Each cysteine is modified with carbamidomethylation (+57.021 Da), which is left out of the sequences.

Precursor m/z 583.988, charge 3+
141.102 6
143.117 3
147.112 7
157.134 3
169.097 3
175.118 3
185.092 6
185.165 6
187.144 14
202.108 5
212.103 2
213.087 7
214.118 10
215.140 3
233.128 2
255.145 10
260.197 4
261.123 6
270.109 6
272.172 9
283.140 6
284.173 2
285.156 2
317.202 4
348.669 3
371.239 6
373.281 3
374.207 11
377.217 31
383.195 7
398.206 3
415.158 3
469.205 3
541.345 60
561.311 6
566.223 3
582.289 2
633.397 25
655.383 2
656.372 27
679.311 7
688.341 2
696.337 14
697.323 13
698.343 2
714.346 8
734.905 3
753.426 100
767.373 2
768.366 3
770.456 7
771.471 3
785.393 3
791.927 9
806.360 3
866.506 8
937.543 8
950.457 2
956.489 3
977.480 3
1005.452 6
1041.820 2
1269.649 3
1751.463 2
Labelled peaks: 753.426 y7, 541.345 y5, 377.217 y7²⁺, 656.372 y6, 696.337 b8-H2O, 255.145 y2-NH3, 214.118 b2, 272.172 y2, 866.506 y8, 937.543 y9, 714.346 b8, 213.087 int PD, 383.195 int LPDG, 371.239 y3, 270.109 int PDG, 185.092 int PD-CO, 175.118 y1, 285.156 b3
Top hit: VNAGGDLSVALPDGLVPR
Conf.: near certain, 99%
Alternative assignments: none
Calculated mass: 1748.9421 Da
Cleavages seen: 11 of 17
Protein: FHA domain-containing protein (B9G79_14330, A0A1Z3NAZ7)
Protein positions: 239-256
Precursor neutral mass: 1748.942 Da
Order not shown by the fragments: V1-N2, G4-S8, G14-L15

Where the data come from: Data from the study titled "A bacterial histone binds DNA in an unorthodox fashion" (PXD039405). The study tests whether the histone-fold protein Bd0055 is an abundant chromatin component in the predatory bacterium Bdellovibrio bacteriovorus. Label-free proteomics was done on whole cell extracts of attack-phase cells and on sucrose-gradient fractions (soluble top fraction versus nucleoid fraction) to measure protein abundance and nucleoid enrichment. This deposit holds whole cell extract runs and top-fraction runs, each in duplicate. Protein digestion was performed with trypsin. MS/MS fragmentation: HCD.